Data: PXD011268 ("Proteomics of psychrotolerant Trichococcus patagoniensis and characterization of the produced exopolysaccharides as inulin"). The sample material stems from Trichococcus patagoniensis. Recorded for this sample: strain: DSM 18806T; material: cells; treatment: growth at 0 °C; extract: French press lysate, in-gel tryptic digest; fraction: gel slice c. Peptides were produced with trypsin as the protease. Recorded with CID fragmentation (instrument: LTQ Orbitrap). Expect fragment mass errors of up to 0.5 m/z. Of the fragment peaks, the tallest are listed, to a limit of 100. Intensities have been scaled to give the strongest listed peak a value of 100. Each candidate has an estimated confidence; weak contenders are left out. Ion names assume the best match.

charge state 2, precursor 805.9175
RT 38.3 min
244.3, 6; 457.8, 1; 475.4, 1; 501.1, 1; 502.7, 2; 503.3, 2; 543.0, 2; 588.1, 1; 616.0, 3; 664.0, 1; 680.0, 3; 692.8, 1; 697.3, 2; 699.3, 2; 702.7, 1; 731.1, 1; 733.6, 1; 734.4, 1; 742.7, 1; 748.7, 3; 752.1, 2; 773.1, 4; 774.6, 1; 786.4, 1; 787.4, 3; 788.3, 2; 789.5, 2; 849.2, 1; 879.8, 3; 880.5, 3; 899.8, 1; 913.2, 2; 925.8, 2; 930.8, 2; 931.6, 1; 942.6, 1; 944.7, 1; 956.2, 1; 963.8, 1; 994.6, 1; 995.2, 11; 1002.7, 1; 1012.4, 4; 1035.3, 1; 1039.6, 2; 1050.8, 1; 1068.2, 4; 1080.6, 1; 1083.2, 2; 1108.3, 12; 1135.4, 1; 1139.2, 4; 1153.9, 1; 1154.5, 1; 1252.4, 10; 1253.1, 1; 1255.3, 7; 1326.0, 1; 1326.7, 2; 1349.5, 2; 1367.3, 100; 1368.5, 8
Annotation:
- 543.0: y5
- 680.0: y6
- 995.2: y9
- 1108.3: y10
- 1255.3: y11
- 748.7: y14(2+)
- 616.0: b7
- 1068.2: b11
- 1139.2: b12
- 1252.4: b13
- 1367.3: b14
- 913.2: b10-H2O
- 1349.5: b14-H2O
- 1368.5: b14+i
Ranking:
#1 GGVAAFIDAEHALDPK (confident, 99%)
PTMs: none
Calculated monoisotopic mass: 1609.8100 Da
Explained intensity: 68%
Cleavages seen: 9 of 15
Species: Trichococcus patagoniensis
Neutral mass: 1609.820 Da
Residues the ladder does not order: V3-A5, D8-E10, P15-K16